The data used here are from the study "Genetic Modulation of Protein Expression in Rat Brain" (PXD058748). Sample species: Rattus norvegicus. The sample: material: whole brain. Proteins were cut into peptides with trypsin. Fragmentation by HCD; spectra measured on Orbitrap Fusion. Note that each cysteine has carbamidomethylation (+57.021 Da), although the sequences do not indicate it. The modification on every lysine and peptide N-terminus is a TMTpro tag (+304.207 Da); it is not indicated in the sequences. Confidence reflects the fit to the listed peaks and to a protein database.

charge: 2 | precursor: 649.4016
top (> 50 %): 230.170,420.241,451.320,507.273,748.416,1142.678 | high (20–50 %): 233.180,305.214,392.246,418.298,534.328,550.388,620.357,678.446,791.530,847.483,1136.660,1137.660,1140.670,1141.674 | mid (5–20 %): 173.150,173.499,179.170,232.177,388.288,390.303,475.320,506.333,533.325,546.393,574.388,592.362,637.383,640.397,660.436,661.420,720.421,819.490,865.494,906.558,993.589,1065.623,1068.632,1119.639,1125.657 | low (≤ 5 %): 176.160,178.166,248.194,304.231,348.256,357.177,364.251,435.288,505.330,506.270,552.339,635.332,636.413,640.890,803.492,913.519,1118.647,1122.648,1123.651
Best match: SDLGGIK
Match probability: 0.75
Neutral mass: 1296.789 Da
Peak identities:
b2 507.273
y1 451.320
b6 847.483
intact tag 305.214
b3 620.357
y4 678.446
b1 392.246
y5 791.530
a6 819.490
y4-NH3 661.420
y2-H2O 546.393
y6 906.558
a3 592.362
prec-H2O^2+ 640.397
y4-H2O 660.436
a1 364.251
prec-NH3^2+ 640.890